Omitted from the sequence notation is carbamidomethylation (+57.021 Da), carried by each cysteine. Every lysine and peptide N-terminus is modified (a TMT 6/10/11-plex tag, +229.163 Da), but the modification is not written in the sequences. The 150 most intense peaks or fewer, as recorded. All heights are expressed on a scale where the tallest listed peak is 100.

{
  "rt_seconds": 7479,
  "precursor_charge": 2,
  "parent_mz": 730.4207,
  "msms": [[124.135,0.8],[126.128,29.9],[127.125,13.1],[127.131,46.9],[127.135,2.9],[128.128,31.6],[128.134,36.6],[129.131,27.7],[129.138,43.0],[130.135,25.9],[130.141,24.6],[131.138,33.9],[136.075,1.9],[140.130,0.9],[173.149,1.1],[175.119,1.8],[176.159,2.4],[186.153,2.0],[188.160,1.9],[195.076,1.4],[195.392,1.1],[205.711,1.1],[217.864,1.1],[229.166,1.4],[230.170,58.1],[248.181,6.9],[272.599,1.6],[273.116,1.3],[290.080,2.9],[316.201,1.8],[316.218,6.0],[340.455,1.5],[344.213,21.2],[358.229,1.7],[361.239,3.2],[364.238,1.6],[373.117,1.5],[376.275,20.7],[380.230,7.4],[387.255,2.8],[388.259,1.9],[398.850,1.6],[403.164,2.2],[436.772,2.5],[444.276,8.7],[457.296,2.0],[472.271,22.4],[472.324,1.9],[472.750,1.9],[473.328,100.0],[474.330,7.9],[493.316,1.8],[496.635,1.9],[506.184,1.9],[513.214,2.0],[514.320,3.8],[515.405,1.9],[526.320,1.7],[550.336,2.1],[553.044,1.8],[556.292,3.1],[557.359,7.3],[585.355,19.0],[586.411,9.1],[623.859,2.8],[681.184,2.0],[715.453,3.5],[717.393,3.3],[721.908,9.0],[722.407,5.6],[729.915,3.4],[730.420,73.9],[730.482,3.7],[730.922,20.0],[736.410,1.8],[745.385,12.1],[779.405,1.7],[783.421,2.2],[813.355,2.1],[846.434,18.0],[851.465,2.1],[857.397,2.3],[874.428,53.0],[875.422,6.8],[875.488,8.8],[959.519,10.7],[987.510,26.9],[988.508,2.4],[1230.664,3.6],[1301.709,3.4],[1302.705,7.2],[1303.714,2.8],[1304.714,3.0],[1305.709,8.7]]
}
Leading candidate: NQLCEIPK
Est. probability: 0.99
Also possible: none found
Mods: only the fixed ones | Chemical formula: C58[13C]8H112N14[15N]2O18S | Share of listed intensity explained: 86% | Bond coverage: 7 of 7 | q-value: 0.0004 | Species: Homo sapiens
Annotation: 126.13 [tag reporter], 127.13 [tag reporter], 127.13 [tag reporter], 127.14 [tag reporter], 128.13 [tag reporter], 128.13 [tag reporter], 129.13 [tag reporter], 129.14 [tag reporter], 130.14 [tag reporter], 130.14 [tag reporter], 131.14 [tag reporter], 230.17 [cleaved tag], 290.08 [internal CE], 316.22 [a1], 344.21 [b1], 358.23 [y4^2+], 376.28 [y1], 403.16 [internal LCE], 444.28 [a2], 472.27 [b2], 473.33 [y2], 474.33 [y2 M+1], 557.36 [a3], 585.36 [b3], 586.41 [y3], 715.45 [y4], 717.39 [a4], 721.91 [precursor-NH3^2+], 722.41 [precursor-NH3^2+ M+1], 730.42 [precursor^2+], 730.92 [precursor^2+ M+1], 745.39 [b4], 846.43 [a5], 857.40 [b5-NH3], 874.43 [b5], 875.49 [y5], 959.52 [a6], 987.51 [b6], 988.51 [b6 M+1]

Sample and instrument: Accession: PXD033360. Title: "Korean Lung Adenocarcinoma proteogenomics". Taxon: Homo sapiens. Proteins were cut into peptides with trypsin. For these measurements the instrument was Q Exactive and fragmentation was done by HCD.